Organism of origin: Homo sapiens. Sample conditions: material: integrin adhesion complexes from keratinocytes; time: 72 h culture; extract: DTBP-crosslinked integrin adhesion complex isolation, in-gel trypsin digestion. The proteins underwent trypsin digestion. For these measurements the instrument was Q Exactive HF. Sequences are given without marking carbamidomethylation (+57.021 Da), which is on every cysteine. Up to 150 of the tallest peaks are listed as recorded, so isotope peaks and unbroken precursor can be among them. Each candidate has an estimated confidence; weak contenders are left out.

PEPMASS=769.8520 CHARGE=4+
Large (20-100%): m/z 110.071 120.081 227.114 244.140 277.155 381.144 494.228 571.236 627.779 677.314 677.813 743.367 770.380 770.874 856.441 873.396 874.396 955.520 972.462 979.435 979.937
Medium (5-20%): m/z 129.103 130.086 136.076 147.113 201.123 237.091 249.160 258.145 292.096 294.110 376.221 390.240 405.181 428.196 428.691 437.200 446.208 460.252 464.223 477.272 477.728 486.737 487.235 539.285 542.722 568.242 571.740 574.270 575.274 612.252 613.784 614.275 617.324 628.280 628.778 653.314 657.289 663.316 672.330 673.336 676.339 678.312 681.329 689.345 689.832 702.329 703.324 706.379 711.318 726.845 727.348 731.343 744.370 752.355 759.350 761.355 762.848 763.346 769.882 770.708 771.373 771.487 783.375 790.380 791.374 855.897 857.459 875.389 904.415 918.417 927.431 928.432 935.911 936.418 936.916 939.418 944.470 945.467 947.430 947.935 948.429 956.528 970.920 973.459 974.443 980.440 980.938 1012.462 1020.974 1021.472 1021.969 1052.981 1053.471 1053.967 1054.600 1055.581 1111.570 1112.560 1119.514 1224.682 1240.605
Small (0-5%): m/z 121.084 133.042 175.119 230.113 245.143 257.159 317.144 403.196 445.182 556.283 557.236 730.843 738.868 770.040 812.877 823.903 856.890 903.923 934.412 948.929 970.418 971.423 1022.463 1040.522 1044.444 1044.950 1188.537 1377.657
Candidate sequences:
* SRW(+15.99)QQGNVFSCSVM(+15.99)HEALHNHYTQK	fairly confident, 90%
Mods: oxidation on W3 and oxidation on M14 | Formula: C131H194N42O41S2 | Calculated mass: 3075.3828 Da | Precursor mass error: -1.3 ppm | Share of listed intensity explained: 44% | Cleavages seen: 21 of 24
Peak assignments: 110.071 [imm. H] | 120.081 [imm. F] | 121.084 [imm. F 13C] | 129.103 [y1-H2O] | 130.086 [y1-NH3] | 133.042 [imm. C(cam)] | 136.076 [imm. Y] | 147.113 [y1] | 227.114 [b2-NH3] | 230.113 [internal TQ] | 244.140 [b2] | 245.143 [b2 13C] | 257.159 [y2-H2O] | 258.145 [y2-NH3] | 376.221 [y3] | 428.196 [b3-H2O] | 428.691 [b7-NH3^2] | 437.200 [b7^2] | 446.208 [b3] | 464.223 [y7^2] | 477.728 [b8-H2O^2] | 486.737 [b8^2] | 487.235 [b8^2 13C] | 539.285 [y4] | 556.283 [y9^2] | 557.236 [b4-NH3] | 574.270 [b4] | 575.274 [b4 13C] | 676.339 [y5] | 689.345 [y11^2] | 702.329 [b5] | 759.350 [b6] | 762.848 [y12^2] | 763.346 [y12^2 13C] | 790.380 [y6] | 823.903 [y14-CH4SO^2] | 855.897 [y14^2] | 873.396 [b7] | 874.396 [b7 13C] | 903.923 [y15-CH4SO^2] | 927.431 [y7] | 928.432 [y7 13C] | 935.911 [y15^2] | 936.418 [y15^2 13C] | 936.916 [y15^2 13C2] | 944.470 [a8] | 945.467 [a8 13C] | 947.430 [y16-CH4SO^2] | 947.935 [y16-CH4SO^2 13C] | 948.429 [y16-CH4SO^2 13C2] | 948.929 [y16-CH4SO^2 13C3] | 970.418 [y16-H2O^2] | 970.920 [y16-NH3^2] | 971.423 [y16-NH3^2 13C] | 972.462 [b8] | 973.459 [b8 13C] | 979.435 [y16^2] | 979.937 [y16^2 13C] | 980.440 [y16^2 13C2] | 980.938 [y16^2 13C3] | 1040.522 [y8] | 1044.444 [y17-NH3^2] | 1044.950 [y17-NH3^2 13C] | 1052.981 [y17^2] | 1111.570 [y9] | 1119.514 [b9] | 1188.537 [b10-H2O] | 1240.605 [y10] | 1377.657 [y11]